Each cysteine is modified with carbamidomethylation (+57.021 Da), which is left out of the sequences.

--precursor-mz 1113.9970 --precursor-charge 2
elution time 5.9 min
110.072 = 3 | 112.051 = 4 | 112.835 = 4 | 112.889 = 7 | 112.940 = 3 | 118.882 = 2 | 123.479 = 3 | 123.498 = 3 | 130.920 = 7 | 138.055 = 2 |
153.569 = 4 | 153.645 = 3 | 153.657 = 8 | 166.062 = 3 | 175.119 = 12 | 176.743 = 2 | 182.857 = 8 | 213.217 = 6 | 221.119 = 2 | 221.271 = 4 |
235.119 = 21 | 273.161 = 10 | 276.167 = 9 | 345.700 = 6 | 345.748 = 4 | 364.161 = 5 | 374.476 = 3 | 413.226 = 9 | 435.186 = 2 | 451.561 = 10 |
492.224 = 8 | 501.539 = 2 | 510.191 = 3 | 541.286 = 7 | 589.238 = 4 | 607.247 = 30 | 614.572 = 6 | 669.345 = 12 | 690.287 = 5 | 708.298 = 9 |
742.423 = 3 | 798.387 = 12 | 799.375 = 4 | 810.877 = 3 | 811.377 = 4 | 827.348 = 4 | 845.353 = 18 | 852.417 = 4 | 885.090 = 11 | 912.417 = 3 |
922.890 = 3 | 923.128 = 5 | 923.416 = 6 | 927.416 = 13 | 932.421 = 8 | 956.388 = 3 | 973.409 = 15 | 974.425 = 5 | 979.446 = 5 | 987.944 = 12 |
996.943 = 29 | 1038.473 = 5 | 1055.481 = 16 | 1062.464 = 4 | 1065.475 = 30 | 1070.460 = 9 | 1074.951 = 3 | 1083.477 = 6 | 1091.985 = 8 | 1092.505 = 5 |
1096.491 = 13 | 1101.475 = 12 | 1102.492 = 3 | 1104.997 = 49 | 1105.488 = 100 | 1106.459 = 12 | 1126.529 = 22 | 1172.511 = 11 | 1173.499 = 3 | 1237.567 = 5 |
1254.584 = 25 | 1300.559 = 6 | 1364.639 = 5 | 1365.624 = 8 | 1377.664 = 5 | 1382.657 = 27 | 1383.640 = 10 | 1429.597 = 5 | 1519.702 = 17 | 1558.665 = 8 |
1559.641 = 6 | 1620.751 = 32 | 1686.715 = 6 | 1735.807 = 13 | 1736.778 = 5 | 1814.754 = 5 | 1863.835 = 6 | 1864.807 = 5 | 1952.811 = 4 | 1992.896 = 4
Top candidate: PHEQDTHQQAQEEQQHTR [99%]
Monoisotopic mass: 2225.9798 Da; Matched intensity: 70%; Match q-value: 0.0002; Organism: Saccharomyces cerevisiae; Peptide ends: one end was not made by the enzyme; Stretches of unproven order: none
Marked peaks: 1105.488 -> parent-NH3++, 1104.997 -> parent-H2O++, 1620.751 -> y13, 1065.475 -> y17++, 607.247 -> b5, 996.943 -> y16++, 1382.657 -> y11, 1254.584 -> y10, 1126.529 -> y9, 235.119 -> b2, 845.353 -> b7, 1519.702 -> y12, 1055.481 -> y8, 973.409 -> b8, 1101.475 -> b9, 175.119 -> y1, 669.345 -> y5, 798.387 -> y6, 987.944 -> y16-H2O++, 1172.511 -> b10, 413.226 -> y3, 276.167 -> y2, 708.298 -> b6, 492.224 -> b4, 932.421 -> y15++, 1365.624 -> y11-NH3, 1558.665 -> b13, 541.286 -> y4, 1863.835 -> y15, 923.416 -> y15-H2O++, 1083.477 -> b9-H2O, 1686.715 -> b14, 1300.559 -> b11, 364.161 -> b3, 1429.597 -> b12, 1814.754 -> b15, 690.287 -> b6-H2O, 1038.473 -> y8-NH3, 1364.639 -> y11-H2O, 1237.567 -> y10-NH3, 811.377 -> y13++ M+1, 589.238 -> b5-H2O, 827.348 -> b7-H2O, 1992.896 -> y16, 810.877 -> y13++, 110.072 -> Imm-H, 956.388 -> b8-NH3

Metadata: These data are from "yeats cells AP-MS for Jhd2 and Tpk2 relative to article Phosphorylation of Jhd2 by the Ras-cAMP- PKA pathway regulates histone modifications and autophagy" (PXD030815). Sample: Saccharomyces cerevisiae. Conditions of this sample: material: affinity-purified protein complexes from cell lysate; medium: YPD rich medium; time: grown to OD600 1.0; extract: anti-FLAG or IgG bead affinity purification, on-bead trypsin digest. The protein sample was treated with trypsin for digestion. Acquired on Q Exactive HF with HCD.